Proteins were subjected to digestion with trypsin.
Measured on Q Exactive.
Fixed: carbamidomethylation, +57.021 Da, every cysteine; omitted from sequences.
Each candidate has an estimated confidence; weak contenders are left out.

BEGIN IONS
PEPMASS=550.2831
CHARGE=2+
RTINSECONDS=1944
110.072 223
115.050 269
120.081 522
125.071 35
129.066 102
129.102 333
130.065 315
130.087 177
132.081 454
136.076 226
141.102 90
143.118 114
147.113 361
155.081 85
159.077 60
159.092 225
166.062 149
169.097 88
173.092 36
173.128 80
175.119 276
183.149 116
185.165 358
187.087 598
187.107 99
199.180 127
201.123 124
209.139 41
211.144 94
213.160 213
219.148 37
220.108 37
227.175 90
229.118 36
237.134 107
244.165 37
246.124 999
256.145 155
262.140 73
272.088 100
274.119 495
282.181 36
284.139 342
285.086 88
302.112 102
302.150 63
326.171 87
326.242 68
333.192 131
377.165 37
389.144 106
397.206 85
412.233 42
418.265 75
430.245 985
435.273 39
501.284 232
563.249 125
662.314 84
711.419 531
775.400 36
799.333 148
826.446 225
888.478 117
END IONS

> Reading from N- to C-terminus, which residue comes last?
Residue: lysine (K).

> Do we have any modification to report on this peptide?
No reportable modification.

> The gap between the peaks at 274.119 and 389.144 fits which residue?
A residue mass of 115.027, that of aspartate (D), matches the observed gap of 115.025.

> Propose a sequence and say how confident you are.
SWDPLAPWK
Confidence: 99%

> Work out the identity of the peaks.
129.10 [y1-H2O], 130.09 [y1-NH3], 147.11 [y1], 159.09 [imm W], 246.12 [a2], 274.12 [b2], 282.18 [int. PLA], 326.17 [int. DPL], 333.19 [y2], 389.14 [b3], 397.21 [int. DPLA], 412.23 [y3-H2O], 430.25 [y3], 501.28 [y4], 711.42 [y6], 826.45 [y7]
Further peaks fit a co-eluting peptide: VLLLVWDDK, 2+, precursor 550.82. Ions: 213.16 [b2], 262.14 [y2], 326.24 [b3], 377.17 [y3], 563.25 [y4], 662.31 [y5], 775.40 [y6], 888.48 [y7]